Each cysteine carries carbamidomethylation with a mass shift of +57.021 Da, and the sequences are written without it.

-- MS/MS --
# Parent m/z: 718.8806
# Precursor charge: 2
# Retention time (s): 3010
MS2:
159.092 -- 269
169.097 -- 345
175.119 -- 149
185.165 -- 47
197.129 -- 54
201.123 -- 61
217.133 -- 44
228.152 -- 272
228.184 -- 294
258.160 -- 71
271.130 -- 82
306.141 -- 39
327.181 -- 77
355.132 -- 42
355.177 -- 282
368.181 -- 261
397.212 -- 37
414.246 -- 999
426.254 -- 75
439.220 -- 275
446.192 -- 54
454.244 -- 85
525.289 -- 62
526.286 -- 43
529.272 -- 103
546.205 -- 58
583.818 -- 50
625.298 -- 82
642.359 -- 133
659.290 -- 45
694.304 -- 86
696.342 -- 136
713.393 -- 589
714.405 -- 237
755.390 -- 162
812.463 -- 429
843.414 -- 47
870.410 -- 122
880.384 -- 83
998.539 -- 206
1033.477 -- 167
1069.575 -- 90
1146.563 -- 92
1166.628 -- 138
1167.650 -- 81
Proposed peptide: [Formyl]-EIPAWVALDPAAR
Confidence: strong
Competing matches: none
Molecular formula: C66H101N17O19
Intensity explained: 64%
Cleavages seen: 9 of 12
Protein: Zinc-alpha-2-glycoprotein (AZGP1, A0A3Q2I8Y6)
Observed mass: 1435.747 Da
Peak identities:
159.092,Imm-W
169.097,int PA
175.119,y1
271.130,b2
355.177,int PAW
368.181,b3
414.246,y4
439.220,b4
454.244,int PAWV
526.286,y10-H2O++
529.272,y5
583.818,y11++
625.298,b5
642.359,y6
713.393,y7
812.463,y8
998.539,y9
1069.575,y10
1166.628,y11

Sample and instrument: The biological material was derived from Equus caballus. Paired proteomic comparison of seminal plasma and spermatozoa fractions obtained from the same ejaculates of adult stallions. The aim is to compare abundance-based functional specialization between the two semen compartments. Ejaculates separated into seminal plasma and sperm pellet; proteins digested and analysed by Vanquish nanoLC with Orbitrap Exploris 240 in DDA mode; Sequest HT search against horse UniProt proteome, 1% FDR. Recorded for this sample: material: seminal plasma. Proteins were subjected to digestion with trypsin. Ions fragmented via HCD.